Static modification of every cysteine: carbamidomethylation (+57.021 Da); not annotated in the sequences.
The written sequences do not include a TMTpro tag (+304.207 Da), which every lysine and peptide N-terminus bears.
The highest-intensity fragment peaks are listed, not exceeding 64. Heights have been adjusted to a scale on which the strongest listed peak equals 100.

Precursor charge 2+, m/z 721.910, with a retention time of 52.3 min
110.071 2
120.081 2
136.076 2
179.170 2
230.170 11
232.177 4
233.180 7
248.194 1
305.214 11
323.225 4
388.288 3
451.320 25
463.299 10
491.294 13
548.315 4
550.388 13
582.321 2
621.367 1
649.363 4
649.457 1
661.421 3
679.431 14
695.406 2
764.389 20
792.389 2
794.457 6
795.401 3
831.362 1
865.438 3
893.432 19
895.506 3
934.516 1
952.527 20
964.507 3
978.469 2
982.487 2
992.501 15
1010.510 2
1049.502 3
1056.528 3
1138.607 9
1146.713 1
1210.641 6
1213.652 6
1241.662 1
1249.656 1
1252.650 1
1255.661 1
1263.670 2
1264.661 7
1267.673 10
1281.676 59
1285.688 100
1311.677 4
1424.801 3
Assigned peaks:
y1: 451.32
y2: 550.39
y3: 679.43
y4: 794.46
y5: 895.51
y6: 952.53
b1: 491.29
b2: 548.32
b3: 649.36
b4: 764.39
b5: 893.43
b6: 992.50
y3-H2O: 661.42
y6-H2O: 934.52
a1: 463.30
a3: 621.37
a5: 865.44
a6: 964.51
whole tag: 305.21
Hits:
1. WGTDEVK - 99%
Modifications: only the fixed ones | Monoisotopic mass: 1441.8062 Da | Matched intensity: 41% | Bond coverage: 6 of 6 | Protein match: Annexin A4 (Anxa4, P55260) | Location: 186-192 | Species: Rattus norvegicus | Observed mass: 1441.805 Da

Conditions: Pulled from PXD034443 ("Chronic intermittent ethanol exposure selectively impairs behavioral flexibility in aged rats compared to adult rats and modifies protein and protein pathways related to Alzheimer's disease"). The sample under study is from Rattus norvegicus. The sample: material: hippocampus; time: aged (70 weeks old at start); tmt mix: ethanol gavage and water gavage rats; fraction: 3. Enzyme: trypsin. Spectra from Q Exactive HF.